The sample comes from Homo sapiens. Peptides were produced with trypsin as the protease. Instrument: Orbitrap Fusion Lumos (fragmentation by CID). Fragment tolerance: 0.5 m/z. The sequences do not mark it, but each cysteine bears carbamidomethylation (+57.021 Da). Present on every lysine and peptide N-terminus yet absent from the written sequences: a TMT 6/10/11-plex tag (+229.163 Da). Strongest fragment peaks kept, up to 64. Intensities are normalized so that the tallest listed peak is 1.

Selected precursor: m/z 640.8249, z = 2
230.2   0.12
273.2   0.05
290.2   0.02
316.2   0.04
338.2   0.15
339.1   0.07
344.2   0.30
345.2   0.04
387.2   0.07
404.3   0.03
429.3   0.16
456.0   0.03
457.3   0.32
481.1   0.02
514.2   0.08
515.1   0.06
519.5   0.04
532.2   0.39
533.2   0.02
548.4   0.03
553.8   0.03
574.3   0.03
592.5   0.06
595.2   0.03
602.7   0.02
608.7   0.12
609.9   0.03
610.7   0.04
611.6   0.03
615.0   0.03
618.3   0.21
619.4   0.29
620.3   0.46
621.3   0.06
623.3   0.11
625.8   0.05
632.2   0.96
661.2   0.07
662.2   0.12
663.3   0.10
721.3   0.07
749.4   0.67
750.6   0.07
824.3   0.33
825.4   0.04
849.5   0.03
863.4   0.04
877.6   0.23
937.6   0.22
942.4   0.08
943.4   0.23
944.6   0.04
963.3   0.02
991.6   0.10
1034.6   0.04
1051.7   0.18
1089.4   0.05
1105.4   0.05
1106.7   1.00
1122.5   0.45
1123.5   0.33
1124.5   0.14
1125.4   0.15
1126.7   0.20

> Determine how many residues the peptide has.
Residues: 8.

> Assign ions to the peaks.
273.2 = y2-NH3 | 290.2 = y2 | 316.2 = a1 | 344.2 = b1 | 387.2 = y3-NH3 | 429.3 = a2 | 457.3 = b2 | 514.2 = y4-H2O | 532.2 = y4 | 533.2 = y4 M+1 | 620.3 = b3 | 621.3 = b3 M+1 | 632.2 = p-H2O++ | 749.4 = b4 | 750.6 = b4 M+1 | 824.3 = y6 | 825.4 = y6 M+1 | 849.5 = a5 | 877.6 = b5 | 937.6 = y7 | 991.6 = b6 | 1089.4 = b7-NH3 | 1106.7 = b7

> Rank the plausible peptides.
* NIYEQNDR	0.99

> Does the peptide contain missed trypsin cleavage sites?
Zero missed sites.